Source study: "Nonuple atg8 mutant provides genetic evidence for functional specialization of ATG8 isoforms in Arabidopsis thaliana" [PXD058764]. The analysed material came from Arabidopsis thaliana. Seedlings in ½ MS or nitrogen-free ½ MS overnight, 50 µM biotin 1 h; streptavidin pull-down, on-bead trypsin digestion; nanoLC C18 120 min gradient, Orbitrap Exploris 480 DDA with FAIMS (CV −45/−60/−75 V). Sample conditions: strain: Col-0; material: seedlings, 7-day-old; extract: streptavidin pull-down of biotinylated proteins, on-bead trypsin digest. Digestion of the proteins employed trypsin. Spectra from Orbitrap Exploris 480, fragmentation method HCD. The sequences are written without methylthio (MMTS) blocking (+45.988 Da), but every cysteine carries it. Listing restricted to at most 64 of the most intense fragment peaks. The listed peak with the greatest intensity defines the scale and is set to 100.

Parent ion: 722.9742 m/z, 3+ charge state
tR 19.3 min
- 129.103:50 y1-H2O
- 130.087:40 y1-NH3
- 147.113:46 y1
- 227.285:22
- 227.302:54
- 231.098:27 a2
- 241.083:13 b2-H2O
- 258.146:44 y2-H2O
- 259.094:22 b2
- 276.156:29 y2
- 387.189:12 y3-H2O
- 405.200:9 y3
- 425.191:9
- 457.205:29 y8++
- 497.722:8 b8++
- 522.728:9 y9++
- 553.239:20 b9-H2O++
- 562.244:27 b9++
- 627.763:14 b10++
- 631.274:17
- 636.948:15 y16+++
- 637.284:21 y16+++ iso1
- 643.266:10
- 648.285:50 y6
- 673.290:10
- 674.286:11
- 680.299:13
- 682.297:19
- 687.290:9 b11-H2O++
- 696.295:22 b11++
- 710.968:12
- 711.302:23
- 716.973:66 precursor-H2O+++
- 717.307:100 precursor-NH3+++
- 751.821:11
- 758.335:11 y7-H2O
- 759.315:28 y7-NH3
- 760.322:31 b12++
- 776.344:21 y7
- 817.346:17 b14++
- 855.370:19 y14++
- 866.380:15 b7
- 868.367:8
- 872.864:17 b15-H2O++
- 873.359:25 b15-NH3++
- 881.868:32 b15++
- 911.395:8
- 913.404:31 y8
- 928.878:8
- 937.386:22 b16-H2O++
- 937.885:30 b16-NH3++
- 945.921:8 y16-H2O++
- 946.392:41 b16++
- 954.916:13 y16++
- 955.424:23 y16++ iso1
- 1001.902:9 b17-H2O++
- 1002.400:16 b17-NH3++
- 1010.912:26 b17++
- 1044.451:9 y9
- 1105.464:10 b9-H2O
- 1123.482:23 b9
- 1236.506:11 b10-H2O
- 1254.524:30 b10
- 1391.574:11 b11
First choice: EEAQHRDQEMHQGGEEEK, almost certain
Chemical formula: C85H131N29O36S | Calculated mass: 2165.9032 Da | Matched intensity: 84% | Bonds covered: 12 of 17 | Measured neutral mass: 2165.901 Da | Residues whose order the peaks leave open: A3-Q4, H5-D7